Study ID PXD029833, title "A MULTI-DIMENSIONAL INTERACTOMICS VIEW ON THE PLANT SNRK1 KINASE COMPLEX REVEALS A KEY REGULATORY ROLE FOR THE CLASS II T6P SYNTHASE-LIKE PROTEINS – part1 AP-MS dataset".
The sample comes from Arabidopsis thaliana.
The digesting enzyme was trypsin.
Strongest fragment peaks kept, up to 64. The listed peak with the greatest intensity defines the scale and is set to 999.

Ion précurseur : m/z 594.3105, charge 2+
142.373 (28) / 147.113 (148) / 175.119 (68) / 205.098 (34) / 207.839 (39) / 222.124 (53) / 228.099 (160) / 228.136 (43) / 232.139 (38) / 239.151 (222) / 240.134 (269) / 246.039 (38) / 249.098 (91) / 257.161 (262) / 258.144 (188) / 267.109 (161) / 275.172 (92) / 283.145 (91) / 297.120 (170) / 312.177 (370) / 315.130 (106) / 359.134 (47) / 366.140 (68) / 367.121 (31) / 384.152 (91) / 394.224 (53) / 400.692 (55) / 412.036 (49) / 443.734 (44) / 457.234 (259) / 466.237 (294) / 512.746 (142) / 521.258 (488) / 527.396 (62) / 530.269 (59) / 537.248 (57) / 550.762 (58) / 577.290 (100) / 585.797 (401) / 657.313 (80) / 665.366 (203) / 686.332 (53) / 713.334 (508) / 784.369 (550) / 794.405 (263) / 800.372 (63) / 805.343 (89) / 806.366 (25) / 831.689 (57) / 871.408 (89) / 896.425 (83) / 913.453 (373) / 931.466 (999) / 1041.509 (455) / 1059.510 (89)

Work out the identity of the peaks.
y1 147.113; y2 275.172; y5 665.366; y6 794.405; y7 931.466; y7++ 466.237; y8 1059.510; y8++ 530.269; b2 257.161; b3 394.224; b5 686.332; b6 800.372; b6++ 400.692; b7 913.453; b7++ 457.234; b8 1041.509; b8++ 521.258; y2-NH3 258.144; b2-H2O 239.151; b2-NH3 240.134; b7-NH3 896.425; b8-NH3++ 512.746; parent-NH3++ 585.797; internal NL 228.136; internal HE-H2O 249.098; internal HE 267.109

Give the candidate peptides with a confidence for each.
KQHEYNLQK (99%)

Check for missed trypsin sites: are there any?
Uncut after K1; total 1.

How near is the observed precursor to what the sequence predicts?
The error is -2.5 ppm relative to the theoretical m/z of 594.3120.